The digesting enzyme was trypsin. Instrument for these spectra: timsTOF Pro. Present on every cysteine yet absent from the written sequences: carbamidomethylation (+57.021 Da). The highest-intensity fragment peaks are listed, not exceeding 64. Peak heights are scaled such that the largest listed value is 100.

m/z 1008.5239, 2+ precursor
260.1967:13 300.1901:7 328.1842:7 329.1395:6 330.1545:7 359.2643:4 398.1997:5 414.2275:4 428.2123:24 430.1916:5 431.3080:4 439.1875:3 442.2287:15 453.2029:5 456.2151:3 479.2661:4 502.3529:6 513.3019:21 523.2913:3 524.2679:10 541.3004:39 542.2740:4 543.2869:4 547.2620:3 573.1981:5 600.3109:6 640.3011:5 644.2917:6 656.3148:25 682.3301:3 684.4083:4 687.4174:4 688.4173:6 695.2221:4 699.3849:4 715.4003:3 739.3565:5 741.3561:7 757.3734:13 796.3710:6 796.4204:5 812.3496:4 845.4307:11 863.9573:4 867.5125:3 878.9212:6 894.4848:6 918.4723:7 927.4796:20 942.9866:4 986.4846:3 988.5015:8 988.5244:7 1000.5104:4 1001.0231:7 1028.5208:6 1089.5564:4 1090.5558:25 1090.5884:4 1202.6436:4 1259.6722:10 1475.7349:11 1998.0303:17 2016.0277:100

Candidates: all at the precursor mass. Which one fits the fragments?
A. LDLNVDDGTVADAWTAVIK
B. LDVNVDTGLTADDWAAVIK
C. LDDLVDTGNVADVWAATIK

Option B: LDVNVDTGLTADDWAAVIK. Tally of matched b and y ions: 2 for A, 15 for B and 1 for C.

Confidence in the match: 99%
Identified fragments:
- 2016.0277: prec
- 541.3004: b5
- 656.3148: b6
- 428.2123: int DVNV
- 513.3019: a5
- 927.4796: b9
- 442.2287: b4
- 757.3734: b7
- 260.1967: y2
- 1475.7349: y14
- 524.2679: b5-NH3
- 1259.6722: y12
- 988.5015: y9
- 300.1901: a3
- 328.1842: b3
- 796.3710: b8-H2O
- 1028.5208: b10
- 739.3565: b7-H2O
- 430.1916: int NVDT
- 687.4174: y6
- 1089.5564: y10
- 1202.6436: y11
- 942.9866: y18-H2O++
- 359.2643: y3
- 523.2913: b5-H2O